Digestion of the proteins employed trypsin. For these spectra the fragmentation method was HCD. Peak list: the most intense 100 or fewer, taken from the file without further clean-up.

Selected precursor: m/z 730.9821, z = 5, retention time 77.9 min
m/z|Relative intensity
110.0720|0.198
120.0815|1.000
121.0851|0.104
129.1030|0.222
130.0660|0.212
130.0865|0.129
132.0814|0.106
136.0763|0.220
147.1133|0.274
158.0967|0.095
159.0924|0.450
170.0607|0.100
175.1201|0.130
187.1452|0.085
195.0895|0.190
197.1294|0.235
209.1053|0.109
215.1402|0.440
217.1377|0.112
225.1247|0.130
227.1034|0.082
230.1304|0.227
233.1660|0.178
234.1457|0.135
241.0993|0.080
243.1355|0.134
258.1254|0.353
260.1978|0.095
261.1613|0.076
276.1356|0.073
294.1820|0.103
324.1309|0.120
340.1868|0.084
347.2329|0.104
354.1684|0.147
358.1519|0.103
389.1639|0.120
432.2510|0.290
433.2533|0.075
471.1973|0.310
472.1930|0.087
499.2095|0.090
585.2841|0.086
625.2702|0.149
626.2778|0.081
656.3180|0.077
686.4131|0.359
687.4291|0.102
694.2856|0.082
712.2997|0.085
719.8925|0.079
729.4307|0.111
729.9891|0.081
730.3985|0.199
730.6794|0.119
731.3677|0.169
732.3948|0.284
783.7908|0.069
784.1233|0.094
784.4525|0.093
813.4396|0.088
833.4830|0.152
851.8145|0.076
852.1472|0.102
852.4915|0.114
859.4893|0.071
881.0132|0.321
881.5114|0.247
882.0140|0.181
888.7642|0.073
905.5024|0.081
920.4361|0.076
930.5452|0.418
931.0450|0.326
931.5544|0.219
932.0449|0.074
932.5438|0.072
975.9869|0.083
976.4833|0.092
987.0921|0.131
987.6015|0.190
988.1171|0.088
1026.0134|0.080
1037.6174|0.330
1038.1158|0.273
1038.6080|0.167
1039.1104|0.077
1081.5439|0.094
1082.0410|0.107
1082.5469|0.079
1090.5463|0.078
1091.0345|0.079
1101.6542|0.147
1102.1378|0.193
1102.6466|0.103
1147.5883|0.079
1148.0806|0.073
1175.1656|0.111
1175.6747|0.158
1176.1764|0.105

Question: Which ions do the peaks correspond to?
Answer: immonium H 110.0720, immonium F 120.0815, immonium F M+1 121.0851, immonium Y 136.0763, y1 175.1201, b2 209.1053, b4-H2O++ 227.1034, b3 324.1309, y4 432.2510, y4 M+1 433.2533, b4 471.1973, b10++ 499.2095, b6 625.2702, b6 M+1 626.2778, b7-H2O 694.2856, b7 712.2997, y20+++ 783.7908, y20+++ M+1 784.1233, y20+++ M+2 784.4525, y22+++ 851.8145, y22+++ M+1 852.1472, y15++ 881.0132, y15++ M+1 881.5114, y15++ M+2 882.0140, y16++ 930.5452, y16++ M+1 931.0450, y16++ M+2 931.5544, y17++ 987.0921, y17++ M+1 987.6015, y18++ 1037.6174, y18++ M+1 1038.1158, y19++ 1101.6542, y20++ 1175.1656, y20++ M+1 1175.6747, y20++ M+2 1176.1764

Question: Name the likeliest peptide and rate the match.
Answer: {"HADFPGSNNGTGFFQTIVGLKIRDLYEQIVASR": "confident"}